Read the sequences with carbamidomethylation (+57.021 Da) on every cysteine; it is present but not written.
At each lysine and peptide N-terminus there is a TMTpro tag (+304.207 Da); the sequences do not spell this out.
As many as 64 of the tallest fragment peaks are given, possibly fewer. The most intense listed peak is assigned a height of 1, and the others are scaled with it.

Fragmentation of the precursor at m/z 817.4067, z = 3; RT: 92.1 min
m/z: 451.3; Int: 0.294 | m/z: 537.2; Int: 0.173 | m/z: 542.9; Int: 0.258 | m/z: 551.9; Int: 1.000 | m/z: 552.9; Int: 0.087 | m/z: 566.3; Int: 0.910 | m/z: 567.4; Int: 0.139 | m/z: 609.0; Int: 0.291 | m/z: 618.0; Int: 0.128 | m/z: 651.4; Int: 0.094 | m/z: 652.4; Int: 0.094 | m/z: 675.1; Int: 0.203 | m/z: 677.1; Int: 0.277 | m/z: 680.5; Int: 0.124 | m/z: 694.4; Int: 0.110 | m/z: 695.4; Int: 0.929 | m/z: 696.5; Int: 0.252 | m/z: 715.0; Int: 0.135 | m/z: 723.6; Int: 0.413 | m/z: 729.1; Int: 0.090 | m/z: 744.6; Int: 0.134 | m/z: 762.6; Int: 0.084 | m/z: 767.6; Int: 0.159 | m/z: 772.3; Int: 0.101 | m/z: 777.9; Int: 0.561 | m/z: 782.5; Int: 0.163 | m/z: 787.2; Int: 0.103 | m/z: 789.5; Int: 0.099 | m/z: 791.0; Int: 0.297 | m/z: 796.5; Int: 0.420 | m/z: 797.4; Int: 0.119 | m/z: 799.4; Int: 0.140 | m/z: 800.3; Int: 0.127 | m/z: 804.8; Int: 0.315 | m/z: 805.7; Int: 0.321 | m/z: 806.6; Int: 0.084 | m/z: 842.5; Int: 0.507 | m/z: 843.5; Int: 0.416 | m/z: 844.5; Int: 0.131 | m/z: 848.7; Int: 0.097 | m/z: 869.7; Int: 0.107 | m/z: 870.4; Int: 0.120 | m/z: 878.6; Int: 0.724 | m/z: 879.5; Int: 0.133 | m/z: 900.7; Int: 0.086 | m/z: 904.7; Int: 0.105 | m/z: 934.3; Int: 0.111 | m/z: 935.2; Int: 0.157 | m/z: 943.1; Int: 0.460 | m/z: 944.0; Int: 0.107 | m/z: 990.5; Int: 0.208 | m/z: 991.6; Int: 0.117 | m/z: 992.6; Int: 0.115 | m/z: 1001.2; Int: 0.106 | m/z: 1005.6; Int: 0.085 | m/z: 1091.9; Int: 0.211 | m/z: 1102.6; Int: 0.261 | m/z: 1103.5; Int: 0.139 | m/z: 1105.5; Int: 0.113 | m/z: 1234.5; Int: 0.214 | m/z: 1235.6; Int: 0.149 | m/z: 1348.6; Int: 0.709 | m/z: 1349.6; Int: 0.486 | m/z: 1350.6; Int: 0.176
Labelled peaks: 451.3 y1; 551.9 y6^2+; 566.3 y2; 567.4 y2 isotope; 609.0 y7^2+ or b7-H2O^2+; 618.0 b7^2+; 652.4 a3; 675.1 b8^2+; 680.5 b3; 695.4 y3; 696.5 y3 isotope; 723.6 b9^2+; 804.8 b10^2+ or y10^2+; 842.5 y4; 878.6 b11^2+; 943.1 b12^2+; 990.5 b5; 991.6 b5 isotope; 1005.6 y5; 1102.6 y6; 1103.5 y6 isotope; 1105.5 b6; 1234.5 b7; 1235.6 b7 isotope; 1348.6 b8; 1349.6 b8 isotope
Proposed peptide: IDFYFDENPYFEN(deam)K
Confidence: high
Modifications: deamidation on N13 | Theoretical neutral mass: 2449.1975 Da | Precursor error: +0.3 ppm | Order not shown by the fragments: I1-F3, Y4-F5

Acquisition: The sample analysed here came from Homo sapiens. Sample conditions: material: retina (macular punch inferior to fovea); mixed in multiplex: post-mortem interval 12 h and 18 h, 7 donors; fraction: high pH fraction 27% acetonitrile. Proteolysis was carried out with trypsin. Acquired on Orbitrap Eclipse with CID. The fragment scans are low resolution (about ±0.5 m/z).